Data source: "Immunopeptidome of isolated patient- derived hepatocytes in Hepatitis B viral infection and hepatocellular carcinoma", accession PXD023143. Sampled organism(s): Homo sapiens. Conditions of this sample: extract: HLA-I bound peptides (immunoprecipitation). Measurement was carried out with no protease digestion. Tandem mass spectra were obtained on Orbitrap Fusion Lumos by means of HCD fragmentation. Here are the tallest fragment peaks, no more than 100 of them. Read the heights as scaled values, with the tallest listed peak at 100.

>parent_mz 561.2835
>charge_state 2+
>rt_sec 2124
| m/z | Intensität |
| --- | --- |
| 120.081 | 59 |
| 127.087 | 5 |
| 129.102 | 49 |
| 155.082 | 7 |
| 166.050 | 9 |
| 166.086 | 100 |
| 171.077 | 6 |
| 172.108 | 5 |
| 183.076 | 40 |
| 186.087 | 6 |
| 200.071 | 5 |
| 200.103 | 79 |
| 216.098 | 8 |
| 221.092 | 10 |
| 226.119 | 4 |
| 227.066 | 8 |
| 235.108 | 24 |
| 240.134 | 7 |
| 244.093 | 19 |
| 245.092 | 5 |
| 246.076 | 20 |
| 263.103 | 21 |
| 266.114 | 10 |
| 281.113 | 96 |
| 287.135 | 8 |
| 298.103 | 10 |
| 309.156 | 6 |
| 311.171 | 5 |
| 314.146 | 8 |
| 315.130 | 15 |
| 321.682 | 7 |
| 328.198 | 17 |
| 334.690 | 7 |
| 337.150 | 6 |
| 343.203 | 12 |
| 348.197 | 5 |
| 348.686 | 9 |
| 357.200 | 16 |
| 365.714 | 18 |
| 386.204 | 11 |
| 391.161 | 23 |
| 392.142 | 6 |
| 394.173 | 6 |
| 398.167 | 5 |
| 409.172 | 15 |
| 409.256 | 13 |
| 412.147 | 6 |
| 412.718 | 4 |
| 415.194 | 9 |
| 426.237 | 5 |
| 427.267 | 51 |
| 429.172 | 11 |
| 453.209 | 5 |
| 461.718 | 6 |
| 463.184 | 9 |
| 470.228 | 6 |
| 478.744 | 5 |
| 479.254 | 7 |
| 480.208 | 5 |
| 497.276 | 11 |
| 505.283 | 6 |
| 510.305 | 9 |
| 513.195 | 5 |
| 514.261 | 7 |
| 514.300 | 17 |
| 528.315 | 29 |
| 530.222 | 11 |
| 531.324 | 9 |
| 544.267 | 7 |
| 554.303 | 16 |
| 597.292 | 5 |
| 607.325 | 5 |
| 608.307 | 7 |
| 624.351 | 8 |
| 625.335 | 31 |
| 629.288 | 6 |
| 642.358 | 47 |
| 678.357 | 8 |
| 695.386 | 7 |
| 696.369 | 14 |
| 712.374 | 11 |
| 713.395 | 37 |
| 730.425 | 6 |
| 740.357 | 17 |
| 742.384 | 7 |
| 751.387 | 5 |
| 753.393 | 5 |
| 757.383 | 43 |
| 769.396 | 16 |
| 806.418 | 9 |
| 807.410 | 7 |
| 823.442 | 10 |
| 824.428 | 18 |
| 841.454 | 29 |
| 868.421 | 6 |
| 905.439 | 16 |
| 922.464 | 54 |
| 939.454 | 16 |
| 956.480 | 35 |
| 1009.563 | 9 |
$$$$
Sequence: AQKVTNAQDF
Confidence: near certain
Modifications: none | Molecular formula: C48H76N14O17 | Calculated monoisotopic mass: 1120.5513 Da | Explained intensity: 66% | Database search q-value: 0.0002 | From protein: Transferrin receptor protein 2 (TFR2, Q9UP52) | Species: Homo sapiens | Residues the ladder does not order: A1-Q2
Matched peaks: y1 (166.086); y2 (281.113); b2 (200.103); imm F (120.081); y8 (922.464); b4 (427.267); b6 (642.358); b2-NH3 (183.076); b7 (713.395); b9 (956.480); b6-NH3 (625.335); b8 (841.454); b5 (528.315); y3-H2O (391.161); y2-H2O (263.103); int. QD (244.093); b8-NH3 (824.428); b3 (328.198); b7^2+ (357.200); b9-NH3 (939.454); y8-NH3 (905.439); y3 (409.172); int. AQD (315.130); b7-NH3 (696.369); b4-H2O (409.256); int. NAQD (429.172); int. VTNA (386.204); b8-H2O (823.442); y4-NH3 (463.184); int. TNAQ (415.194); b7-NH3^2+ (348.686); b5-H2O (510.305); int. TN (216.098); int. TNA (287.135); b6-H2O (624.351); int. NAQ (314.146); b7-H2O (695.386); b6^2+ (321.682); b9-NH3^2+ (470.228); int. NA (186.087); y3-NH3 (392.142); b9^2+ (478.744); y4 (480.208); a2 (172.108); b7-H2O^2+ (348.197); b3-NH3 (311.171); b8-NH3^2+ (412.718)